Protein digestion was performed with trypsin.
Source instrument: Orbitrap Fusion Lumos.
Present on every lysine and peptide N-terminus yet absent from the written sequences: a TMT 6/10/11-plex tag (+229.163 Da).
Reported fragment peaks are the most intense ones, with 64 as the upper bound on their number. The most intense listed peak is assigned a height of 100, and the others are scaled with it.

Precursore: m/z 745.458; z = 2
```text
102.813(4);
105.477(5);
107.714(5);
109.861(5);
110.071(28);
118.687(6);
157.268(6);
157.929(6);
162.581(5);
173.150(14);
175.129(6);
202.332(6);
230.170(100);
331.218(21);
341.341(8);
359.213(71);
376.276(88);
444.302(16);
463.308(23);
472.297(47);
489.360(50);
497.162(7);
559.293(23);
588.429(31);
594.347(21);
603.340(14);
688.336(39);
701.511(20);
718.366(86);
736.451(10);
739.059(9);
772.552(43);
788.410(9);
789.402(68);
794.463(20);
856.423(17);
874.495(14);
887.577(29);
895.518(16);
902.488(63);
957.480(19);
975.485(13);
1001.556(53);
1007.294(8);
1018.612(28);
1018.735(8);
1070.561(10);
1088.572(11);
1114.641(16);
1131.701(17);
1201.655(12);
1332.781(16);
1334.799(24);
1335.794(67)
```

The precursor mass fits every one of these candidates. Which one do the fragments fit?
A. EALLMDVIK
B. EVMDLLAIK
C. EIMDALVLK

C: EIMDALVLK. Matches (b and y ions) = 8 for A, 6 for B and 16 for C.

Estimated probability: 99%
Peaks accounted for:
whole tag 230.17
y1 376.28
b4 718.37
b1 359.21
b5 789.40
b6 902.49
b7 1001.56
y2 489.36
b2 472.30
y5 772.55
y3 588.43
y6 887.58
y7 1018.61
a1 331.22
y4 701.51
y8 1131.70
b8 1114.64
a2 444.30
b3 603.34
a6 874.50
parent-H2O(2+) 736.45